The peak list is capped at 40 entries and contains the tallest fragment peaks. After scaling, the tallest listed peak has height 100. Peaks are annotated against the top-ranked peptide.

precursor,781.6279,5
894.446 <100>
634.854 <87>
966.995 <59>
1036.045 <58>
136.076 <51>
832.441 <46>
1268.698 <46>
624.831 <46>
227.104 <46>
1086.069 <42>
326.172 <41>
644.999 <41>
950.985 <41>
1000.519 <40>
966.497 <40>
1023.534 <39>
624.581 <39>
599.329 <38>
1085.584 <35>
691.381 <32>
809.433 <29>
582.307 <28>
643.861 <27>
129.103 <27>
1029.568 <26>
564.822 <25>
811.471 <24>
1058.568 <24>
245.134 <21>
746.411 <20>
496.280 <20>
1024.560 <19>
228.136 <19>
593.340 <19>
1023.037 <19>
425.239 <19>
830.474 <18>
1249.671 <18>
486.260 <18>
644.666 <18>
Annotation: 746.411 = y6, 894.446 = y15^2, 950.985 = y16^2, 1000.519 = y17^2, 1036.045 = y18^2, 1085.584 = y19^2, 832.441 = y22^3, 486.260 = b5, 599.329 = b12^2, 809.433 = b8-NH3, 326.172 = int(PEV), 425.239 = int(DVIP), 496.280 = int(PEVVA)
Call: IGDTVIVQKAGDVIPEVVAVIPEERTGDEKPFVMPR [0.90]
Elemental formula: C174H287N45O54S
Order not fixed by the main ion series: I1-V5, I6-D12, V13-I14, P15-V17, P22-K30, P31-R36

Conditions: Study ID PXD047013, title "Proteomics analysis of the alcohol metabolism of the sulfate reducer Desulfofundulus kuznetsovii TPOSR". Source species: Desulfofundulus sp. TPOSR. Experimental condition: strain: TPOSR (DSM 110707); genome: GCF_011393055.1; material: cells; treatment: lactate (20 mM) as electron donor; time: mid-exponential phase. The proteins underwent trypsin digestion. MS instrument: Orbitrap Exploris 480 | fragmentation: HCD.